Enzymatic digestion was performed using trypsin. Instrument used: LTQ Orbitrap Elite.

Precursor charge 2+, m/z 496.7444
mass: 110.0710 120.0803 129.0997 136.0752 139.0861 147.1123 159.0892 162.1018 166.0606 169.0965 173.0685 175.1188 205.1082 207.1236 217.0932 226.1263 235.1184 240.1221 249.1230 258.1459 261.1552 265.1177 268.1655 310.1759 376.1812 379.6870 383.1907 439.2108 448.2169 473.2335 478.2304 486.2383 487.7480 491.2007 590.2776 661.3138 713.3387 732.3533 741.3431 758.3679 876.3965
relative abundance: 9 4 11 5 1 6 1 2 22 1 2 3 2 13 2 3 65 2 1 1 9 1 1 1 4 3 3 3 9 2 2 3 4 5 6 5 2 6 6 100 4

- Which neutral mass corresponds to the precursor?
  Applying (m/z − 1.00728) × 2 yields 991.474 Da.

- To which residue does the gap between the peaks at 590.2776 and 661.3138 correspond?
  Spacing 71.0362 -> alanine (A), residue mass 71.0371.

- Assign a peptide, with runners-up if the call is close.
  PHPAVDDNK [very strong]

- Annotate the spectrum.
  imm(H)	110.0710
y1	147.1123
internal PA	169.0965
a2	207.1236
b2	235.1184
y2	261.1552
internal PAV	268.1655
y3	376.1812
y7 2+	379.6870
internal PAVD	383.1907
y8-H2O 2+	439.2108
y8 2+	448.2169
y5	590.2776
y6	661.3138
y7-NH3	741.3431
y7	758.3679